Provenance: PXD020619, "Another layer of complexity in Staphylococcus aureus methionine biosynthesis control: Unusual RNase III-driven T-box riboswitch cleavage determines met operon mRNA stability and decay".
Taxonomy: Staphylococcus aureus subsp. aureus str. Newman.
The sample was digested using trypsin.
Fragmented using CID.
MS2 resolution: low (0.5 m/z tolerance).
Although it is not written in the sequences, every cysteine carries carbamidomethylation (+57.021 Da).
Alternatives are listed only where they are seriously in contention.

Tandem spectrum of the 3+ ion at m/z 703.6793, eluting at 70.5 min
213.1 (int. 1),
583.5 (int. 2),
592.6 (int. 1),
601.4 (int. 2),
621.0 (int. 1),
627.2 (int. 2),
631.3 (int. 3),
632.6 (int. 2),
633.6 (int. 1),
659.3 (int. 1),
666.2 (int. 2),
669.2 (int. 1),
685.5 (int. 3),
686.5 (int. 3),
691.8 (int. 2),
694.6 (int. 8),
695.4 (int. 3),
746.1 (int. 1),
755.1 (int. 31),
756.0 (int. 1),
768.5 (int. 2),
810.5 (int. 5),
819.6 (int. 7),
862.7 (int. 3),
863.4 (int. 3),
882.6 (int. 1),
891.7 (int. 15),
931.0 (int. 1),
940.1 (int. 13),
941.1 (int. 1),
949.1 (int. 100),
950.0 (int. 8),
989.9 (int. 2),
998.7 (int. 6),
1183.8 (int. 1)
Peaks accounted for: b6 at 601.4 | y5 at 631.3 | y13²⁺ at 755.1 | y14-H2O²⁺ at 810.5 | y14²⁺ at 819.6 | y16²⁺ at 891.7 | y17-H2O²⁺ at 940.1 | y17²⁺ at 949.1 | y18²⁺ at 998.7
Match: IVDGSEPLDNTSIHPESYK[+8.0142] (99%)
Modifications: a heavy SILAC label on K19 | Elemental formula: C85[13C]6H141N21[15N]2O34 | Bonds covered: 6 of 18 | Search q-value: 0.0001 | Taxon: Staphylococcus aureus | Order taken from the database: G4-S5, P7-H14, P15-K19